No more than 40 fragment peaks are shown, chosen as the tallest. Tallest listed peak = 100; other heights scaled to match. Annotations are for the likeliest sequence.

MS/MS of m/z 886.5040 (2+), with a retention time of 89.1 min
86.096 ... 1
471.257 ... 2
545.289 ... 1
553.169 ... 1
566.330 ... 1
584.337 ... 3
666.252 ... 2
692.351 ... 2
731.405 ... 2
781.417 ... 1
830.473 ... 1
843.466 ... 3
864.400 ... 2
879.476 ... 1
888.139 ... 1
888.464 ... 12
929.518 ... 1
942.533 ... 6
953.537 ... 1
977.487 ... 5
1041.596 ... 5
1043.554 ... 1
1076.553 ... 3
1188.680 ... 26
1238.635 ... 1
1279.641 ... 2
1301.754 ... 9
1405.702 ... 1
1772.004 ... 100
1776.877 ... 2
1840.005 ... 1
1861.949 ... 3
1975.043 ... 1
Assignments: 843.466 = y7, 942.533 = y8, 1041.596 = y9, 1188.680 = y10, 1301.754 = y11, 471.257 = b5, 584.337 = b6, 731.405 = b7, 830.473 = b8, 566.330 = b6-18, 1772.004 = precursor, 86.096 = imm(L/I)
Possible identities:
#1 IGDGKIFVVNLEQAIR (strong)
Modified residues: none
Elemental formula: C80H134N22O23
Bond coverage: 5 of 15
Source protein: GlnK protein (glnK, A0A7Z6QRX2)
Residues: 86-101
Species: Pseudomonas fluorescens
Residues whose order the peaks leave open: I1-K5, N10-R16

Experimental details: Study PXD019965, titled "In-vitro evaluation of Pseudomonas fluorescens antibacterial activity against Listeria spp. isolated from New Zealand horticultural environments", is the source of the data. Taxon: Pseudomonas fluorescens. Pseudomonas fluorescens isolates from an apple packhouse that inhibit Listeria on solid media were profiled by whole-cell lysate proteomics to compare secretion system proteins, especially the type VI secretion system, among strains. Four strains were analysed. The sample: material: cells; medium: BHI broth; time: 24 h growth; extract: whole-cell lysate, tryptic digest. The digestion used trypsin. The peptides were measured on TripleTOF 6600.